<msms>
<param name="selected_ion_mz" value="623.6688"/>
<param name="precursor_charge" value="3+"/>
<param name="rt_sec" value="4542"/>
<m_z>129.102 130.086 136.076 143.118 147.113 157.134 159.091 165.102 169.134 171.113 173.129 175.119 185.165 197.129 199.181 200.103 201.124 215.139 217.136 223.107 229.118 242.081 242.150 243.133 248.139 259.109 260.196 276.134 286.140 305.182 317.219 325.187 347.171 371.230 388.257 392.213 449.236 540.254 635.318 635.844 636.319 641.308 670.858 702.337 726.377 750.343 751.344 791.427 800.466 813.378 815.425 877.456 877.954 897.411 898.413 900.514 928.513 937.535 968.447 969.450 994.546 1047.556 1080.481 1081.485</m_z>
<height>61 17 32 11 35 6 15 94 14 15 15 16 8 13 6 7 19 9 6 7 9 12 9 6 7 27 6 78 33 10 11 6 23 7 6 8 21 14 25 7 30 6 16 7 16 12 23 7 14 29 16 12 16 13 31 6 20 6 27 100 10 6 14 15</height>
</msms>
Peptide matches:
#1 RSEELSLLKPSGDYFK: 90%
Modified residues: none
Formula: C84H133N21O27
Monoisotopic mass: 1867.9680 Da
Measured neutral mass: 1867.985 Da
Fragment ions:
m/z 129.102: y1-H2O
m/z 130.086: y1-NH3
m/z 136.076: Y immonium
m/z 147.113: y1
m/z 702.337: b6
m/z 813.378: y7
m/z 815.425: b7
m/z 900.514: a8
m/z 928.513: b8
Further peaks fit a co-eluting peptide: FQAFDWGSSAK [z=2] - b2 276.134, y3 305.182, b3 347.171, y4 392.213, y5 449.236, y6 635.318, y7 750.343, y8 897.411, y9 968.447

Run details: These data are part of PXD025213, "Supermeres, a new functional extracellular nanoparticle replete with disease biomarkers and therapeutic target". Sample origin: Homo sapiens. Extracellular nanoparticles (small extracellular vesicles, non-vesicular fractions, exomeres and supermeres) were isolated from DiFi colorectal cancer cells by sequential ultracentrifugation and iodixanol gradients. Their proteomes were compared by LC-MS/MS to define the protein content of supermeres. The peptides come from proteins digested with trypsin. Fragmentation by HCD; spectra measured on Q Exactive Plus.